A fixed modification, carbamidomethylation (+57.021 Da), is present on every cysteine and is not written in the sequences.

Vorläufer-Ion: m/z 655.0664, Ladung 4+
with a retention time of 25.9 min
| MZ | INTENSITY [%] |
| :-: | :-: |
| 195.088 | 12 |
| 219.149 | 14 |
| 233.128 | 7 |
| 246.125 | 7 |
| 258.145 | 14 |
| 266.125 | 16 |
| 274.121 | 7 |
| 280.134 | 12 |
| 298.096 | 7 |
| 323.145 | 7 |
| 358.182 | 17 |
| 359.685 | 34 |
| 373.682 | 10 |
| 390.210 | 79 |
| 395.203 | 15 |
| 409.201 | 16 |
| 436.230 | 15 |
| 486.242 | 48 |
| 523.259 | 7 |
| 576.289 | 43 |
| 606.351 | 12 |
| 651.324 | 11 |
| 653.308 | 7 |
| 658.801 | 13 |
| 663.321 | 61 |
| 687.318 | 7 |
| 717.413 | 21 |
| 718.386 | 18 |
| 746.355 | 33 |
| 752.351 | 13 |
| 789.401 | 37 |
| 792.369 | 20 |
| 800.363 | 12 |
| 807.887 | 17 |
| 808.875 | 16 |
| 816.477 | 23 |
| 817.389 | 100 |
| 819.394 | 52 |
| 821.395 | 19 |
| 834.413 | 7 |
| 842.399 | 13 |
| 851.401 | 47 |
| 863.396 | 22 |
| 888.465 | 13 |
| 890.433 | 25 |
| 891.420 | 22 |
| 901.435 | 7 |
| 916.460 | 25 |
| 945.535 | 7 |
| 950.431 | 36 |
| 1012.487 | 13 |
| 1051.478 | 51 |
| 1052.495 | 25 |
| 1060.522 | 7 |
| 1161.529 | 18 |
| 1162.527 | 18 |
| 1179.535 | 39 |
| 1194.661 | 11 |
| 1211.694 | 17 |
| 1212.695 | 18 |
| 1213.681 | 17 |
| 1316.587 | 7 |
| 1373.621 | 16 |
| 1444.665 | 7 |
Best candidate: NSRQPYAVSGLAGHQTSAESWGTGR
Confidence in the match: very strong, 99%
Alternatives: none close
Elemental formula: C110H169N37O38
Error: -2.5 ppm
Intensity explained: 69%
Observed mass: 2616.236 Da
Peak annotations: 390.21: y4, 576.29: y5, 663.32: y6, 792.37: y7, 863.40: y8, 950.43: y9, 1051.48: y10, 1179.54: y11, 1316.59: y12, 658.80: y12++, 1373.62: y13, 687.32: y13++, 1444.67: y14, 807.89: y16++, 851.40: y17++, 358.18: b3, 486.24: b4, 746.36: b6, 373.68: b6++, 817.39: b7, 409.20: b7++, 916.46: b8, 1060.52: b10, 651.32: b13++, 834.41: b16++, 280.13: y5-NH3++, 1161.53: y11-H2O, 1162.53: y11-NH3, 842.40: y17-H2O++, 800.36: b7-NH3, 1012.49: b20-H2O++, 789.40: a7, 888.47: a8, 195.09: int(GH), 246.13: int(SW-CO), 258.15: int(AVS), 266.13: int(HQ), 274.12: int(SW), 323.15: int(GHQ)

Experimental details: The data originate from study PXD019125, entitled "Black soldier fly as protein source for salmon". The sample material stems from Salmo salar. Sample details: material: skin mucus; time: 7 weeks of feeding. Digestion was done with trypsin. Acquisition details: instrument Q Exactive, fragmentation HCD.